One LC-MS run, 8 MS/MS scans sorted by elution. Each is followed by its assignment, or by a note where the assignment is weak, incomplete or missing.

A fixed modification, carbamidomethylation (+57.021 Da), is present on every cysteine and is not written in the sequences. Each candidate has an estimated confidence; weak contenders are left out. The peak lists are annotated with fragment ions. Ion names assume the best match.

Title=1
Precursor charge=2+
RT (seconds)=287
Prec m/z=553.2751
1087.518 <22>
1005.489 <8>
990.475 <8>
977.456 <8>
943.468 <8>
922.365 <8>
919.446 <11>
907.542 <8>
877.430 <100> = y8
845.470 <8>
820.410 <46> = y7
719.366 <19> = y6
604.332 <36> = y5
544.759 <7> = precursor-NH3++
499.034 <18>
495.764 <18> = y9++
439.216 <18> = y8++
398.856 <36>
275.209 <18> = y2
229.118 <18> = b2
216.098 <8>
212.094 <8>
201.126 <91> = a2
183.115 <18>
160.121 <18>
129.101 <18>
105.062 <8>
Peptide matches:
  DLGTDEEAKK, strong, 90%
Modified residues: none
Precursor error: +5.2 ppm
Intensity explained: 63%
Bond coverage: 6 of 9
Measured neutral mass: 1104.536 Da
Order not fixed by the main ion series: E6-A8

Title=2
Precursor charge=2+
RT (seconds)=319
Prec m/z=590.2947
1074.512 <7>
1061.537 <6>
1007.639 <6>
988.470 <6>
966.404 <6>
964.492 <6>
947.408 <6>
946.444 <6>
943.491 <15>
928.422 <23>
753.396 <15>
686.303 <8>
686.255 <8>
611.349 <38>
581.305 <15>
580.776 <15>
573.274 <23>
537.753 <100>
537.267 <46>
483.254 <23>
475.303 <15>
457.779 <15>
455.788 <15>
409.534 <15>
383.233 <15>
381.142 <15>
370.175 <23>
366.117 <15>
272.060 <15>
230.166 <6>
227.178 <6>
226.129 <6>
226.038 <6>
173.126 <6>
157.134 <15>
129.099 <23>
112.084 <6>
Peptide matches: no peptide assigned
Measured neutral mass: 1178.575 Da

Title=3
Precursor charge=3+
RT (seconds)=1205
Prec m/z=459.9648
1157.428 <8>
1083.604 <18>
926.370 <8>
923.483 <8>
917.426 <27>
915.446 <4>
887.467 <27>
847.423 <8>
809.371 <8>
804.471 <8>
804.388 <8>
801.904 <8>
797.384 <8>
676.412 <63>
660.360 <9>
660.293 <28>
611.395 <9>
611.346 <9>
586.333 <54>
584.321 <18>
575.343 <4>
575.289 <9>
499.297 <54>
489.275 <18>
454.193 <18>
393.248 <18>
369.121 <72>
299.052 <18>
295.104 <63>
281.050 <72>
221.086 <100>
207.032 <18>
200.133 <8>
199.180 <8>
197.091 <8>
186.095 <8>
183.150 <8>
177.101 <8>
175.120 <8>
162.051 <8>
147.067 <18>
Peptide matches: none found
Measured neutral mass: 1376.873 Da

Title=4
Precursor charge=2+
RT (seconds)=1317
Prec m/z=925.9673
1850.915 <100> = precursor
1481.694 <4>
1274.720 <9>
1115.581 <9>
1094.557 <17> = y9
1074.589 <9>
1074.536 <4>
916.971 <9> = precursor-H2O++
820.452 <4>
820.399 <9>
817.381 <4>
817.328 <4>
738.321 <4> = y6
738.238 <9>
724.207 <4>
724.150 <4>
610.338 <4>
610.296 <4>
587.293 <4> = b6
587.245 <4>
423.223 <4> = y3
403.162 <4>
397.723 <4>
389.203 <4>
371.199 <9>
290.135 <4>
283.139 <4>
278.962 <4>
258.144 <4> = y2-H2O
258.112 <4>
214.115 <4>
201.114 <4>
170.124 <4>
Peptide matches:
  LMAAEAGLKIDEEGFEK, weak, 60%
  other, weak, 40%
Measured neutral mass: 1849.920 Da

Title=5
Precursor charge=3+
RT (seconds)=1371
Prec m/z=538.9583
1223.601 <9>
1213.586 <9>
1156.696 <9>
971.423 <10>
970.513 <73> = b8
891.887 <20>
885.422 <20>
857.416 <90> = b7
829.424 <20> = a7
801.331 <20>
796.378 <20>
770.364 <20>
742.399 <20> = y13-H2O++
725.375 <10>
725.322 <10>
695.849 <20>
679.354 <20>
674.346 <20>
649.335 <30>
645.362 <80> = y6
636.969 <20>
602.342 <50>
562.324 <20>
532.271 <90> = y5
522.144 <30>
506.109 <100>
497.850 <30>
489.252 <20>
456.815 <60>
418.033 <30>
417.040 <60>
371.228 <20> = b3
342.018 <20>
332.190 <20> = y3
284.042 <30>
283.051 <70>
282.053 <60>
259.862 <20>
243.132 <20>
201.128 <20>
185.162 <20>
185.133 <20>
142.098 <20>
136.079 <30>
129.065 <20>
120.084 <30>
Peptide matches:
  LKEELDELIEAGQK, moderate, 70%
  other, very weak, 30%
Measured neutral mass: 1613.853 Da

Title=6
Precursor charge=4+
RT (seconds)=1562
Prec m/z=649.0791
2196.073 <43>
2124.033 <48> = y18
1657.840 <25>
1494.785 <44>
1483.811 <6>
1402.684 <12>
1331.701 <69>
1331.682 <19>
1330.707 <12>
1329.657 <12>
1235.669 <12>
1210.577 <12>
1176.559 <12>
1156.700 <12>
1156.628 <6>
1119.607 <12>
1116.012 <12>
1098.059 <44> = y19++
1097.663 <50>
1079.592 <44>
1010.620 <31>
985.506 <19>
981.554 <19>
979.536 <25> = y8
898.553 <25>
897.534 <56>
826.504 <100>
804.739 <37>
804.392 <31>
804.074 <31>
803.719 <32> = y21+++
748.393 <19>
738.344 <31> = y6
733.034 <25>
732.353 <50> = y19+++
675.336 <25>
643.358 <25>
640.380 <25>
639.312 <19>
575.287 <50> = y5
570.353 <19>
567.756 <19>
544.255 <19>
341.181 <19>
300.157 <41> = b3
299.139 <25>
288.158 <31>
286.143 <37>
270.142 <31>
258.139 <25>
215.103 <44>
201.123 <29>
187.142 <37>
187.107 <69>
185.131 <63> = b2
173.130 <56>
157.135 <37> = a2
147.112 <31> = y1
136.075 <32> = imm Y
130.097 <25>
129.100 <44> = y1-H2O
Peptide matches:
  LADVADDMLLDRTNALKYPAMEK, strong, 90%
Modified residues: none
Precursor error: -2.1 ppm
Intensity explained: 27%
Bond coverage: 8 of 22
Measured neutral mass: 2592.287 Da
Order not fixed by the main ion series: L1-A2, D6-A15, L16-K17, P19-E22

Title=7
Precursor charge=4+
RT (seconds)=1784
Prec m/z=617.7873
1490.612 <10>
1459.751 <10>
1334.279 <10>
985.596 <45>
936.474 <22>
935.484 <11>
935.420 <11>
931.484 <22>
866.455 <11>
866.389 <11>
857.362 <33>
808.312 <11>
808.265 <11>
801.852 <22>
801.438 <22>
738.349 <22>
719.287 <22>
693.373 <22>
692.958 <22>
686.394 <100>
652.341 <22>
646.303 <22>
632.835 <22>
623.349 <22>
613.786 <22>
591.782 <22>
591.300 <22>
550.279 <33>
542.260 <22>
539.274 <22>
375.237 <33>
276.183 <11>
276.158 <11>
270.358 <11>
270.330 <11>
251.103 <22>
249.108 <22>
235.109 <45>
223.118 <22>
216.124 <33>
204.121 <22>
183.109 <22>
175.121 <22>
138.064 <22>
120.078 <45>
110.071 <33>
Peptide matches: no confident match
Measured neutral mass: 2467.120 Da

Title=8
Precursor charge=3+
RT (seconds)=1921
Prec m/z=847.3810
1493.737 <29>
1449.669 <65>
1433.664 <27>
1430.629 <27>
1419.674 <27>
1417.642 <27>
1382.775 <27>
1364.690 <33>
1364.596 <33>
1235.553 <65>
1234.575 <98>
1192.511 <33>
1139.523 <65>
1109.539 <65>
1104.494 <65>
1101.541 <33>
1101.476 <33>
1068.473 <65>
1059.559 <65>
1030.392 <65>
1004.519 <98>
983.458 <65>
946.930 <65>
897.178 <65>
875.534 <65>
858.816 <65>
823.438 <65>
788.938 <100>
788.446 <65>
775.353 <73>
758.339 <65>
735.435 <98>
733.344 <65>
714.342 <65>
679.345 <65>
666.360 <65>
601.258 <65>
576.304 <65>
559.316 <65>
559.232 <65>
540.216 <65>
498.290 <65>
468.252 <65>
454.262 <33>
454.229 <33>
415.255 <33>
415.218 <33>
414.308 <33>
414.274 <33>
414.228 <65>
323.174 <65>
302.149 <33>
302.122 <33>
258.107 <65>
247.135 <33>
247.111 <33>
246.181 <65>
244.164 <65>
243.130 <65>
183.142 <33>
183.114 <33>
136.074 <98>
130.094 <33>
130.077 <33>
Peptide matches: unidentified
Measured neutral mass: 2539.121 Da

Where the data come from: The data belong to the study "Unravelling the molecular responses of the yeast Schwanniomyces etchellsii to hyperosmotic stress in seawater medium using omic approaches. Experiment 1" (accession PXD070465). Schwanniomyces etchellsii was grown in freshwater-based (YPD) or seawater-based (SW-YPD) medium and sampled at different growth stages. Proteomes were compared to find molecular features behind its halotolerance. Sample conditions: organism: Schwanniomyces etchellsii; strain: CECT 11406; material: yeast cells. The digest was prepared with trypsin. MS instrument: TripleTOF 6600+.